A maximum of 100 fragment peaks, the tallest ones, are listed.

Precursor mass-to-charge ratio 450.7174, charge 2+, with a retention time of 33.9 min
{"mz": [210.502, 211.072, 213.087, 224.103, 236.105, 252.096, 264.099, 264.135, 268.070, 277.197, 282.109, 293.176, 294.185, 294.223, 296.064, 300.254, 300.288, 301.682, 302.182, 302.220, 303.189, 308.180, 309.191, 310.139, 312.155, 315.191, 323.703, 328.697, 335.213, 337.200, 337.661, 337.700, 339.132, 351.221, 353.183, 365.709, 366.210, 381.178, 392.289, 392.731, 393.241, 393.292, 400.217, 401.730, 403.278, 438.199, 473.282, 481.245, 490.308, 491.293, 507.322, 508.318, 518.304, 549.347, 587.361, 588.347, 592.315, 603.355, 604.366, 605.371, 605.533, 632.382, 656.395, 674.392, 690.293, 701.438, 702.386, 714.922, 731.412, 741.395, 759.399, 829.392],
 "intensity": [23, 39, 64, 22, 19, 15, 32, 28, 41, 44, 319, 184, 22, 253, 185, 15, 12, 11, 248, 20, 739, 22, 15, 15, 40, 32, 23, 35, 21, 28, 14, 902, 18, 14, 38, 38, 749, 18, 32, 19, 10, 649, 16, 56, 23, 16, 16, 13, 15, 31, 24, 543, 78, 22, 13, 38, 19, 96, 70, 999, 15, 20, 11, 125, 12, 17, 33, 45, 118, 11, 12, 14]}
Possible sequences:
1. AGS[Phospho]PDVLR[Label:13C(6)] - 0.99
Modified residues: phosphorylation on S3 and a heavy SILAC label on R8 | Chemical formula: C28[13C]6H60N11O15P | Theoretical neutral mass: 899.4209 Da | Precursor mass error: -0.8 ppm | Bond coverage: 5 of 7 | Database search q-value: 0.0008 | Order not shown by the fragments: G2-S3, L7-R8
Peak identities: {"y2": 294.223, "y3": 393.292, "y4": 508.318, "y5": 605.371, "y5^2+": 303.189, "y7": 829.392, "b3": 296.064, "y2-NH3": 277.197, "y4-H2O": 490.308, "y4-NH3": 491.293, "y5-H2O": 587.361, "y5-NH3": 588.347, "y5-H2O^2+": 294.185, "y6-H3PO4": 674.392, "y6-H3PO4^2+": 337.700, "y7-H3PO4": 731.412, "y7-H3PO4^2+": 366.210, "a3": 268.070, "precursor-H3PO4^2+": 401.730, "internal PD": 213.087, "internal PDV": 312.155}

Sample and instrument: Organism(s): Homo sapiens. Recorded for this sample: strain: Jurkat (CD22BBz CAR clone) co-incubated with NALM6; material: cells; time: 15 min co-incubation; extract: phosphopeptides (TiO2 and Fe-NTA enrichment); fraction: high pH fraction 5. enzyme=trypsin. MS2 spectra: HCD, acquired on Q Exactive HF-X.